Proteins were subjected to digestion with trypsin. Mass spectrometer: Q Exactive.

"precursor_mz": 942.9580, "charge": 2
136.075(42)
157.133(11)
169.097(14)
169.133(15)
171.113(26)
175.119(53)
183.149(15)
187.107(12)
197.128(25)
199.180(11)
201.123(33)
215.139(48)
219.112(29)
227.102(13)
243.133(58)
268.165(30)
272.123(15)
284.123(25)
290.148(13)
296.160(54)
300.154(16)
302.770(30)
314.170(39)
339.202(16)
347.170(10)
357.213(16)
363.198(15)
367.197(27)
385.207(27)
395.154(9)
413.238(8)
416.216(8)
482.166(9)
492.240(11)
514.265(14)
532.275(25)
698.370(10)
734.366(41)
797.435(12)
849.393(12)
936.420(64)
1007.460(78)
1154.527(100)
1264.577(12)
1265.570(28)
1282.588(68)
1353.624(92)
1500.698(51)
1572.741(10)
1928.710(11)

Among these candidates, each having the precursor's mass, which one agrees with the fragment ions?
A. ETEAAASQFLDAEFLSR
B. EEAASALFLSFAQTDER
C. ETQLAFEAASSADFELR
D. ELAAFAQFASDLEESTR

D, which is ELAAFAQFASDLEESTR.

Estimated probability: 99%
Assigned peaks:
y1	175.12
a2	215.14
internal AF	219.11
b2	243.13
internal AAF	290.15
b3-H2O	296.16
b3	314.17
internal FAQ	347.17
a4	357.21
y3	363.20
b4-H2O	367.20
b4	385.21
y4	492.24
b5-H2O	514.27
b5	532.28
y6	734.37
y7	849.39
y8	936.42
y9	1007.46
y10	1154.53
y11-H2O	1264.58
y11-NH3	1265.57
y11	1282.59
y12	1353.62
y13	1500.70